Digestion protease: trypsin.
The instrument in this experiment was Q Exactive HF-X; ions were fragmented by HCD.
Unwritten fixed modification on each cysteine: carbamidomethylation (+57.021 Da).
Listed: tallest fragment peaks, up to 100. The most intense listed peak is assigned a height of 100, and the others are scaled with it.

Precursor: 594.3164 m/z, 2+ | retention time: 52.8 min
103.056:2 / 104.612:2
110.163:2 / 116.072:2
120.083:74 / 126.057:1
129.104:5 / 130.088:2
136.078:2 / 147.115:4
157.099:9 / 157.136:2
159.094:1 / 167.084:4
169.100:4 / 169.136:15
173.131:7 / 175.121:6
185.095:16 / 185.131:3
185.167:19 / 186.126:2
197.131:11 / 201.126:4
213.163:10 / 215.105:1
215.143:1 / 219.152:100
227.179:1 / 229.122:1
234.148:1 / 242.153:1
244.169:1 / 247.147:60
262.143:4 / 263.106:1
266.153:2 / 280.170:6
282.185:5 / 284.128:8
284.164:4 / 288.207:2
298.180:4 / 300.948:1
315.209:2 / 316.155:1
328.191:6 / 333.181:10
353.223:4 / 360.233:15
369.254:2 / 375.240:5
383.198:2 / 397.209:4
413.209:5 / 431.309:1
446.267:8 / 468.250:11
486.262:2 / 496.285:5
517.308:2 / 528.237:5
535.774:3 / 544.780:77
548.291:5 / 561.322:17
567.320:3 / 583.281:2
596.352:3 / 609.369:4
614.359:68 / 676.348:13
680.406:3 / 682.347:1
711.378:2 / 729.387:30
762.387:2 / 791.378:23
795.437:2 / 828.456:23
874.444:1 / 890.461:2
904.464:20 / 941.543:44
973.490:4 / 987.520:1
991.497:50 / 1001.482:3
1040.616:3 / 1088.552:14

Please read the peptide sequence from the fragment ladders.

Given a precursor m/z of 594.3164 and a charge of 2+, the neutral mass equals 1186.618 Da.

y ions: C-terminus first, starting mass water plus a proton (19.018):
y1 175.121: +156.103 = R
y2 288.207: +113.086 = L/I
y3 375.240: +87.033 = S
y4 561.322: +186.082 = W
y5 676.348: +115.026 = D
y6 791.378: +115.030 = D
y7 904.464: +113.086 = L/I
y8 991.497: +87.033 = S
y9 1088.552: +97.055 = P
Spacing between the final y ion and MH+: 99.07 = V

b series | from N-terminus | start H+ (1.007):
b2 197.131: +196.124 = a gap (could be P + V, in either order)
b3 284.164: +87.033 = S

Record: peptide VPSLDDWSLR, matched; mass 1186.598 Da, calculated. These steps cannot tell L from I.

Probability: 99%
Identified fragments: imm W (159.094); a2 (169.136); y1 (175.121); b2 (197.131); b3-H2O (266.153); int(PSL-H2O) (280.170); b3 (284.164); y2 (288.207); int(PSL) (298.180); int(SLD) (316.155); y3 (375.240); int(PSLD) (413.209); int(PSLDD) (528.237); y9-H2O++ (535.774); y9++ (544.780); y4 (561.322); y5 (676.348); y6 (791.378); y7 (904.464); y8-H2O (973.490); y8 (991.497); y9 (1088.552)
Probable co-eluting peptide: FVLVDPALADK, charge 2, m/z 594.35; its peaks: y1 (147.115); b2 (247.147); y2 (262.143); y3 (333.181); b3 (360.233); y4 (446.267); y5 (517.308); y6 (614.359); y7 (729.387); y8 (828.456); y9 (941.543); y10 (1040.616)